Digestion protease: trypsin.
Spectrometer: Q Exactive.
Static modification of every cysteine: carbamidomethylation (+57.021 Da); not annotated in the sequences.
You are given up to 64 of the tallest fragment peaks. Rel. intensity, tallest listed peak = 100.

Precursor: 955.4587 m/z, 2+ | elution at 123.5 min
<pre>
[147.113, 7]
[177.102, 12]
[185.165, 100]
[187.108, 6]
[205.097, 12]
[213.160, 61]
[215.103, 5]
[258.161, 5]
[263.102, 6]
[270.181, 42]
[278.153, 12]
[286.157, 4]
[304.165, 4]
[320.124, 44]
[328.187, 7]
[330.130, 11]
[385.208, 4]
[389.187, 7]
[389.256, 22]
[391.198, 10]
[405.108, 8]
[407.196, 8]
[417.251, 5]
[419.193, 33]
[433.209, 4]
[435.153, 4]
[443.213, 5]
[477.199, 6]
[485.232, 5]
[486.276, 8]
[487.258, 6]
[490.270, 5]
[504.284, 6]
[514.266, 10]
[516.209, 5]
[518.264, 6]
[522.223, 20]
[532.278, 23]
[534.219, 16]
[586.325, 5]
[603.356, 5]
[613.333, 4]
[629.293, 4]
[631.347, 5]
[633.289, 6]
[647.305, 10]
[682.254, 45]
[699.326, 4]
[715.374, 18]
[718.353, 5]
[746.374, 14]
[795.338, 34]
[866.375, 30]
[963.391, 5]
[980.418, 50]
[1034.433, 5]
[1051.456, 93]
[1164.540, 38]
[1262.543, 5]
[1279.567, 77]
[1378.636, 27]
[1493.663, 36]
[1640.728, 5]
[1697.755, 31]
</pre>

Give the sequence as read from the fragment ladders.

The 2+ precursor ion, m/z 955.4587, has neutral mass 1908.903 Da.

y ladder (C-terminus first), start = water + proton (19.018):
y1 147.113: +128.095 = K
y2 278.153: +131.040 = M
y3 407.196: +129.043 = E
y4 522.223: +115.027 = D
y5 682.254: +160.031 = C(+57.02)
y6 795.338: +113.084 = L/I
y7 866.375: +71.037 = A
y8 980.418: +114.043 = N
y9 1051.456: +71.038 = A
y10 1164.540: +113.084 = L/I
y11 1279.567: +115.027 = D
y12 1378.636: +99.069 = V
y13 1493.663: +115.027 = D
y14 1640.728: +147.065 = F
y15 1697.755: +57.027 = G
From the last y ion to the whole peptide (MH+): 212.16 = a gap consistent with L/I + V

The b series is read from the N-terminus and starts from a proton (1.007):
b2 213.160: +212.153 = a gap consistent with L/I + V
b3 270.181: +57.021 = G
b4 417.251: +147.070 = F
b5 532.278: +115.027 = D
b6 631.347: +99.069 = V
b7 746.374: +115.027 = D

So far the sequence reads (212.153 Da)GFDVDLANALCDEMK, with masses in place of the unread parts. Any L could be I.

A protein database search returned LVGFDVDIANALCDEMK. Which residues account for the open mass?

LV weighs 212.152, for the gap of 212.153.
Whole peptide: calculated 1908.896 Da, measured 1908.903.

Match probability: 99%
Peak labels:
* 147.11 = y1
* 177.10 = int GF-CO
* 185.17 = a2
* 187.11 = int DV-CO
* 205.10 = int GF
* 213.16 = b2
* 215.10 = int DV
* 263.10 = int FD
* 270.18 = b3
* 278.15 = y2
* 304.17 = int VGF
* 320.12 = int GFD
* 328.19 = int VDI
* 330.13 = int DVD
* 389.19 = y3-H2O
* 389.26 = a4
* 405.11 = int CDE
* 407.20 = y3
* 417.25 = b4
* 419.19 = int VGFD
* 443.21 = int DVDI
* 477.20 = int FDVD
* 504.28 = a5
* 514.27 = b5-H2O
* 522.22 = y4
* 532.28 = b5
* 613.33 = b6-H2O
* 631.35 = b6
* 682.25 = y5
* 746.37 = b7
* 795.34 = y6
* 866.38 = y7
* 963.39 = y8-NH3
* 980.42 = y8
* 1034.43 = y9-NH3
* 1051.46 = y9
* 1164.54 = y10
* 1262.54 = y11-NH3
* 1279.57 = y11
* 1378.64 = y12
* 1493.66 = y13
* 1640.73 = y14
* 1697.76 = y15